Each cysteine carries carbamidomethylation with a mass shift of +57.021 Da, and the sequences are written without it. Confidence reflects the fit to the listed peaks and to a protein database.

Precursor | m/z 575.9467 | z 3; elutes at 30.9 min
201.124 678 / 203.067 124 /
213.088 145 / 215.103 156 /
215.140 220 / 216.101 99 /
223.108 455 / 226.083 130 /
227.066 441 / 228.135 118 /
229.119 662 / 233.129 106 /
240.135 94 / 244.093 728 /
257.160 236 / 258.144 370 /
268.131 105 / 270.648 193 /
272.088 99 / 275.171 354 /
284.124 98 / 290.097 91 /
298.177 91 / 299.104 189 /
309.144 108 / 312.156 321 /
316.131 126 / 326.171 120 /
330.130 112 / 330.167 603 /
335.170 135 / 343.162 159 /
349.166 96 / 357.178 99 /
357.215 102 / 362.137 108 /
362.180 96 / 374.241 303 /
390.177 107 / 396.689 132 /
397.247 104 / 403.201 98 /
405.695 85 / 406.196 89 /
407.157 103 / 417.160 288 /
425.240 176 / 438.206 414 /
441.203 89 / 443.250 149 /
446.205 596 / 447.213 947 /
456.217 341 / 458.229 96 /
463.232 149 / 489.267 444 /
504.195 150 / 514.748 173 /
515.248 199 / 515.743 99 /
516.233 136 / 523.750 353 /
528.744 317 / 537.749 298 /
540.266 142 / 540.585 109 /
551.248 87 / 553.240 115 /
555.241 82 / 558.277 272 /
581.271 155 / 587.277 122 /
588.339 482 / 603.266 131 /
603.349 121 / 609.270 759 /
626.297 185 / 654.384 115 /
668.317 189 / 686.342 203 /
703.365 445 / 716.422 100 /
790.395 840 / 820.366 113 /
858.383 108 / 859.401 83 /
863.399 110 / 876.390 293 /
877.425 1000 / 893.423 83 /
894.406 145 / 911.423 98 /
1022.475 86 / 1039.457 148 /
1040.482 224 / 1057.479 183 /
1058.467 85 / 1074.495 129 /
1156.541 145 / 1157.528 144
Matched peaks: 275.171 [y2 +QK] | 374.241 [y3 +V] | 489.267 [y4 +D] | 588.339 [y5 +V] | 703.365 [y6 +D] | 790.395 [y7 +S] | 877.425 [y8 +S] | 1040.482 [y9 +Y] | 229.119 [b2 +VE] | 330.167 [b3 +T] | 443.250 [b4 +I] | 558.277 [b5 +D] | 686.342 [b6 +Q] | 257.160 [y2-H2O] | 258.144 [y2-NH3] | 357.215 [y3-NH3] | 1022.475 [y9-H2O] | 312.156 [b3-H2O] | 425.240 [b4-H2O] | 540.266 [b5-H2O] | 668.317 [b6-H2O] | 201.124 [a2] | 272.088 [internal-SSD-H2O] | 290.097 [internal-SSD] | 330.130 [internal-DVD] | 343.162 [internal-DVQ] | 357.178 [internal-IDQ] | 407.157 [internal-DQY] | 417.160 [internal-SDVD] | 458.229 [internal-TIDQ]
Top hit: VETIDQYSSDVDVQK (99%)
Modified residues: none | Monoisotopic mass: 1724.8105 Da | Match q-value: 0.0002 | Protein match: Gelsolin-like (LOC116413049, A0ABM3M9H5) | Precursor neutral mass: 1724.818 Da | Order not fixed by the main ion series: V1-E2, Q14-K15

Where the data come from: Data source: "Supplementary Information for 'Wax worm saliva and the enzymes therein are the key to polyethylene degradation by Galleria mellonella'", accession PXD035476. The specimen is from Galleria mellonella. Conditions of this sample: material: saliva; time: larva; medium: beeswax. Proteolytic enzyme: trypsin. Instrument for these spectra: Q Exactive HF.